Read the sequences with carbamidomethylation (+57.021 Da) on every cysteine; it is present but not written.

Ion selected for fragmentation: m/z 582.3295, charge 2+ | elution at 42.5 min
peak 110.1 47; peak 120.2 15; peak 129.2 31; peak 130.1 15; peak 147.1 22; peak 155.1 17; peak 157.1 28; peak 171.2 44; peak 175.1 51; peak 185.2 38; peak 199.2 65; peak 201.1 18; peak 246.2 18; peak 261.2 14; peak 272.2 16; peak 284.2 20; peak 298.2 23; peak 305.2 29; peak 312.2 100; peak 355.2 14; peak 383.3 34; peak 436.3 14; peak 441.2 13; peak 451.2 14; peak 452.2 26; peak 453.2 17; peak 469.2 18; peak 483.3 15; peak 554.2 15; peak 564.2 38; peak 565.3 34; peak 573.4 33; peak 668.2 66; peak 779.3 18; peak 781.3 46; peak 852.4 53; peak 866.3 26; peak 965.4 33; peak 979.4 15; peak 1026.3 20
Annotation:
- 110.1: Imm-H
- 157.1: y1-H2O
- 171.2: a2
- 175.1: y1
- 199.2: b2
- 284.2: a3
- 312.2: y2 or b3
- 355.2: a4
- 383.3: b4
- 483.3: y9^2
- 573.4: parent-H2O^2
- 668.2: y6
- 781.3: y7
- 852.4: y8
- 965.4: y9
Ranking:
* VVIAISPGDHR, 0.99
PTMs: none | Molecular formula: C51H86N16O15 | Calculated mass: 1162.6459 Da | Precursor error: -1.2 ppm | Share of listed intensity explained: 55% | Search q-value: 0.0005 | Neutral mass: 1162.644 Da | Order not shown by the fragments: S6-H10

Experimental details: The sample comes from Salmonella phage SPN3US. Sample conditions: material: cells; medium: M9CA medium with glucose. The digesting enzyme was trypsin. Instrument = Orbitrap Fusion Lumos. Fragment tolerance: 0.5 m/z.